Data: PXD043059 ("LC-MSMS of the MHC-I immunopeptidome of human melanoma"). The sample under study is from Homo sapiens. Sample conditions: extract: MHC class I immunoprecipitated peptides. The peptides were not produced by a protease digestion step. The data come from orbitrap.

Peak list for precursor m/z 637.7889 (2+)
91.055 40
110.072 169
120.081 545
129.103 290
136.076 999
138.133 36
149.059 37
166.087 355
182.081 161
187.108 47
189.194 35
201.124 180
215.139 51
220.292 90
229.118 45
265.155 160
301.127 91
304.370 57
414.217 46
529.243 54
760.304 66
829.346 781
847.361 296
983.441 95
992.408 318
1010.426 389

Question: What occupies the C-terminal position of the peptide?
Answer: Phenylalanine, written F.

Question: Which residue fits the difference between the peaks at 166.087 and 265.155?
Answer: Difference 99.068, in line with valine (V) (residue mass 99.068).

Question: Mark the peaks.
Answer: 166.087 = y1; 265.155 = y2; 301.127 = b2; 414.217 = b3; 529.243 = b4; 847.361 = b8; 1010.426 = b9; 829.346 = b8-H2O; 992.408 = b9-H2O; 201.124 = internal LD-CO; 229.118 = internal LD; 110.072 = imm(H); 120.081 = imm(F); 136.076 = imm(Y)

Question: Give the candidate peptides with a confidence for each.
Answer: YHLDSSGSYVF
Est. probability: 0.99

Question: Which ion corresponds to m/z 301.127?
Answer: The identity of the m/z 301.127 peak is b2: the first 2 residues (YH), charge 1+.